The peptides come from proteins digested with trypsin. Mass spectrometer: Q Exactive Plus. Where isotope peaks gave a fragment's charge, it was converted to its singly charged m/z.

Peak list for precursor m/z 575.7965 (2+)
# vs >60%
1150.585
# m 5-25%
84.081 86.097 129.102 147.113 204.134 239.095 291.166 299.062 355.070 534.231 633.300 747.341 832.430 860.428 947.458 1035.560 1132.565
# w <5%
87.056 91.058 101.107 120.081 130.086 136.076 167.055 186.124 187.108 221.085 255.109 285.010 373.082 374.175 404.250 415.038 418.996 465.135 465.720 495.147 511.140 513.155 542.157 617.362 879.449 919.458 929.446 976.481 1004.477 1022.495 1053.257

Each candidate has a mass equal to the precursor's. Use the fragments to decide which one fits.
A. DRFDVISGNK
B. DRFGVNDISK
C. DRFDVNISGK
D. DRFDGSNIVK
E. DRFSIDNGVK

Candidate C: DRFDVNISGK. b and y ions matched to peaks: 7 for A, 4 for B, 14 for C, 6 for D and 4 for E.

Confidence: almost certain
Peak annotations: 1150.585 precursor, 747.341 b6, 291.166 y3, 86.097 immonium L/I, 1035.560 y9, 832.430 a7, 204.134 y2, 129.102 y1-H2O, 147.113 y1, 860.428 b7, 947.458 b8, 84.081 immonium K-NH3, 534.231 b4, 633.300 b5, 1004.477 b9, 130.086 y1-NH3, 186.124 y2-H2O, 617.362 y6, 404.250 y4, 919.458 a8, 87.056 immonium N, 255.109 b2-NH3, 929.446 b8-H2O, 976.481 a9, 465.720 b8-NH3^2, 120.081 immonium F, 879.449 y8, 101.107 immonium K, 187.108 y2-NH3, 374.175 b6^2